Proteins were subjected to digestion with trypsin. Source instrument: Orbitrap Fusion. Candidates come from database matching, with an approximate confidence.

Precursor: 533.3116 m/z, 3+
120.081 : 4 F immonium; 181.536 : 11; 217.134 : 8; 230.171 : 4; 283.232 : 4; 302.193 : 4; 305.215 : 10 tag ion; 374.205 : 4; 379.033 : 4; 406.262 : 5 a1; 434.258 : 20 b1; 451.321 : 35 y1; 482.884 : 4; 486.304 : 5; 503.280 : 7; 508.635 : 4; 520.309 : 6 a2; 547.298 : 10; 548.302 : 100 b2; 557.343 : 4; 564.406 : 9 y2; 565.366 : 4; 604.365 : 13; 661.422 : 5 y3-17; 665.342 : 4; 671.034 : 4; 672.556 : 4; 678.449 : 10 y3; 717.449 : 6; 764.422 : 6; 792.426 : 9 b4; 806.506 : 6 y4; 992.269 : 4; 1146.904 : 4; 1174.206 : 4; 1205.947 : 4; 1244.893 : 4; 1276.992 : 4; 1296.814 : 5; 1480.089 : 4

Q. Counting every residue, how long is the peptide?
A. Residues: 8.

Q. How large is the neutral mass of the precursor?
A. Neutral mass = 3 × (m/z − 1.00728) = 1596.913 Da.

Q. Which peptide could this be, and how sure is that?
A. [TMTpro]-ENPFQNLK[TMTpro] (99%)

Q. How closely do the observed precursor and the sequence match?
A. The calculated m/z equals 533.3113; accordingly, the error equals +0.6 ppm.